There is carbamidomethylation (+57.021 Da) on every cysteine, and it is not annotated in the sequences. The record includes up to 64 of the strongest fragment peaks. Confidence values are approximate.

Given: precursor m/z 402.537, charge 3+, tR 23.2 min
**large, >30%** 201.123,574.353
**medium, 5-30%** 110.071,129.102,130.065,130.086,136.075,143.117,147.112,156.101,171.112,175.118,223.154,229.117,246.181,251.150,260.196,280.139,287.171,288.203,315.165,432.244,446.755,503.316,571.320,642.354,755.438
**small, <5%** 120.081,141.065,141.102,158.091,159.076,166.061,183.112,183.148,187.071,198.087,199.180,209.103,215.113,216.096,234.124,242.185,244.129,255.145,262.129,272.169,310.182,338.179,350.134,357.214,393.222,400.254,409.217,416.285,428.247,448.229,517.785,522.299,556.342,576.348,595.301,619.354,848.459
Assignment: IHSWSYGEVK - 99%
Modified residues: none | Formula: C56H80N14O16 | Calculated monoisotopic mass: 1204.5877 Da | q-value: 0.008 | Observed mass: 1204.589 Da | Order not fixed by the main ion series: I1-H2, W4-S5, G7-E8
Labelled peaks:
y1 +K	147.112
y2 +V	246.181
y4 +GE	432.244
y5 +Y	595.301
b2 +IH	251.150
b3 +S	338.179
y1-H2O	129.102
y1-NH3	130.086
y3-H2O	357.214
a2	223.154
a3	310.182
immonium H	110.071
immonium Y	136.075

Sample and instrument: Digestion was done with trypsin. Run on Orbitrap Exploris 480, fragmented with HCD.